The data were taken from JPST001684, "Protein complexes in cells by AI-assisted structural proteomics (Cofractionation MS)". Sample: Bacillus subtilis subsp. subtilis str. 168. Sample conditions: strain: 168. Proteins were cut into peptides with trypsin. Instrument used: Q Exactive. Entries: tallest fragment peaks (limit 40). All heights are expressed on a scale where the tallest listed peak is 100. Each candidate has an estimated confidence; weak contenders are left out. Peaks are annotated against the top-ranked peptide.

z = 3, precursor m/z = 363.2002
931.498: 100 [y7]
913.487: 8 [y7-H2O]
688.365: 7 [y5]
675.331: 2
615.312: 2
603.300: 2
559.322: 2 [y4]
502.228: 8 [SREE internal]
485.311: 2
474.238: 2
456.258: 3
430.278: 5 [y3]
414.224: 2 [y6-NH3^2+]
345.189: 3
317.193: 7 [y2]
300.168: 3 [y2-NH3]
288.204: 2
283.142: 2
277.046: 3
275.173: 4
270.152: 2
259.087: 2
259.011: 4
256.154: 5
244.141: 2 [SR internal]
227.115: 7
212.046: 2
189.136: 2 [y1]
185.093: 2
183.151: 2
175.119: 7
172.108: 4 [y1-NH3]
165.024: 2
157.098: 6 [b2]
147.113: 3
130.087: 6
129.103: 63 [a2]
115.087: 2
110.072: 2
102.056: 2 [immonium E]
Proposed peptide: GVSREEIQR(+14.02)
Confidence: highly likely, 90%
Modified residues: methylation on R9; Elemental formula: C44H78N16O16; Calculated monoisotopic mass: 1086.5782 Da; Error: +0.6 ppm; Share of listed intensity explained: 75%; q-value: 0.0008; Protein: Elongation factor Tu (tuf, P33166); Position in protein: 283-291; Taxon: Bacillus subtilis; Measured neutral mass: 1086.579 Da